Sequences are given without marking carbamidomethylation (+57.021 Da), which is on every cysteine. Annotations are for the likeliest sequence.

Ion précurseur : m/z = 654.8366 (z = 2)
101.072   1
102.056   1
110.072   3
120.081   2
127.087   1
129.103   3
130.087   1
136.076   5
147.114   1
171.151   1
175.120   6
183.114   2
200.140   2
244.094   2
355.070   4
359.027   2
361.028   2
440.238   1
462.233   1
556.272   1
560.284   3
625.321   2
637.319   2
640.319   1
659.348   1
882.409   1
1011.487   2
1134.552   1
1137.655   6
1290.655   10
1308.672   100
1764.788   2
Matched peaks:
m/z 175.120: y1
m/z 440.238: y3
m/z 640.319: y5
m/z 1011.487: y8
m/z 556.272: b4
m/z 1134.552: b9
m/z 1308.672: precursor
m/z 101.072: Imm-Q
m/z 102.056: Imm-E
m/z 110.072: Imm-H
Putative peptide: (+27.99)-LREEIAEQHR
Chance of being right: 35%
Measured neutral mass: 1307.659 Da

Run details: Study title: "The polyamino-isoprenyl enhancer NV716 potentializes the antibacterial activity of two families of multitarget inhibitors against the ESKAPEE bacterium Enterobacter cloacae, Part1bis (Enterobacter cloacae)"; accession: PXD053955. Source organism: Enterobacter cloacae. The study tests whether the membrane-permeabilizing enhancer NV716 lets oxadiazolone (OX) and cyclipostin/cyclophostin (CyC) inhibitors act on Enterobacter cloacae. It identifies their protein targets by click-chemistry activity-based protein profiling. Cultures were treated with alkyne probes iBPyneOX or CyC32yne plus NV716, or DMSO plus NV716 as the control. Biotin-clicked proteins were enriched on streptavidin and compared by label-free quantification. Recorded for this sample: strain: ATCC 23355; material: cell lysate; extract: streptavidin enrichment of click-labelled proteins. Digestion of the proteins employed trypsin. Run on Q Exactive Plus. Where isotope peaks gave a fragment's charge, it was converted to its singly charged m/z.